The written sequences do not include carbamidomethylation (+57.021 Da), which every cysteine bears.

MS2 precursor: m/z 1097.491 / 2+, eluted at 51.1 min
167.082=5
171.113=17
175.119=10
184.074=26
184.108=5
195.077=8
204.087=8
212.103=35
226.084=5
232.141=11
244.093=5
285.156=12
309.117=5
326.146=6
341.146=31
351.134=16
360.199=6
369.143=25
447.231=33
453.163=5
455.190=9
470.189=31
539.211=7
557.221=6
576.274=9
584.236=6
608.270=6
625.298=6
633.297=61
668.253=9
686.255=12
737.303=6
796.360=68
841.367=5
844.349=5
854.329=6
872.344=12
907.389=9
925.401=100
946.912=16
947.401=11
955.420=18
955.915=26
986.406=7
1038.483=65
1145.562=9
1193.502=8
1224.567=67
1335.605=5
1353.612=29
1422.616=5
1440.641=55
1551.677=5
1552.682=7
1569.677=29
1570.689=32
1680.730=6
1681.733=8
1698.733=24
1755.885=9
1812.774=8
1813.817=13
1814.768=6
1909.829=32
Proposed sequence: AVNPNEESEWIEYGESQGR 99%
Mods: none
Calculated monoisotopic mass: 2192.9611 Da
Intensity explained: 79%
Backbone bonds with an ion: 17 of 18
Neutral mass: 2192.967 Da
Peaks accounted for:
y8 925.401
y7 796.360
y10 1224.567
y9 1038.483
y6 633.297
y12 1440.641
internal-NP 212.103
y4 447.231
y13 13C 1570.689
y16 1909.829
internal-PNE 341.146
internal-PNEE 470.189
y11 1353.612
y13 1569.677
y16^2+ 13C 955.915
y14 1698.733
y16^2+ 955.420
b2 171.113
b3 285.156
y2 232.141
y1 175.119
y5 576.274
internal-NPNE 455.190
y8-H2O 907.389
y14-H2O 13C 1681.733
y15 1812.774
y13-H2O 13C 1552.682
y3 360.199
y14-H2O 1680.730
b6-NH3 608.270
internal-PNEES 557.221
b6 625.298
internal-NPN 326.146
internal-NP-CO 184.108
internal-NE-H2O 226.084
y13-H2O 1551.677
b8 841.367
y11-H2O 1335.605
internal-NE 244.093

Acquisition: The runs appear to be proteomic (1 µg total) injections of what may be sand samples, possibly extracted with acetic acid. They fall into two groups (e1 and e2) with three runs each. Cleaved with trypsin. Fragmentation was done with HCD.